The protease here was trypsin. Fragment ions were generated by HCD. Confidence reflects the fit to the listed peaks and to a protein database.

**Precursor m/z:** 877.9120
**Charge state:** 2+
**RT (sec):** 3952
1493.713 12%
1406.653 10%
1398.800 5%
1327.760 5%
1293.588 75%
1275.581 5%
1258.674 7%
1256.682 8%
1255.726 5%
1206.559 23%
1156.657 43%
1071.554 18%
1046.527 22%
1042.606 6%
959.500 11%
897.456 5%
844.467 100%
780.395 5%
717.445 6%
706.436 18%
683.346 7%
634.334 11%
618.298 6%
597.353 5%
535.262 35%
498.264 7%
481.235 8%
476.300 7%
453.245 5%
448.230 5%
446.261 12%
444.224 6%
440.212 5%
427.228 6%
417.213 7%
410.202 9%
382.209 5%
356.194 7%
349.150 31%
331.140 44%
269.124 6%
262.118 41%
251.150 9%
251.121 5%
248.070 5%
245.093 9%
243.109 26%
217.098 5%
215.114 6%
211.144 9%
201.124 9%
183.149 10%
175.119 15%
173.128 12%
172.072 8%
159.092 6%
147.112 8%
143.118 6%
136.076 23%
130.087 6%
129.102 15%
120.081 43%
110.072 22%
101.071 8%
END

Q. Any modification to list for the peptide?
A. Yes. Modification(s): carbamidomethylation on C6.

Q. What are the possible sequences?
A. FNSISC(cam)SDPLVSSWR
Posterior probability: 99%
Could also be: n/a

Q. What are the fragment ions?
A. immonium F 120.081, immonium W 159.092, int(SI-CO) 173.128, y(1) 175.119, int(PL-CO) 183.149, int(SI) 201.124, int(PL) 211.144, b(2)-NH3 245.093, int(SC(cam)) 248.070, b(2) 262.118, b(3)-H2O 331.140, b(3) 349.150, b(4)-H2O 444.224, y(3) 448.230, y(4) 535.262, y(5) 634.334, y(7) 844.467, y(8) 959.500, y(9) 1046.527, y(10) 1206.559, y(11)-H2O 1275.581, y(11) 1293.588, y(13) 1493.713

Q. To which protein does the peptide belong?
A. Nitric oxide synthase 3 (NOS3, P29474), residues 613 to 627.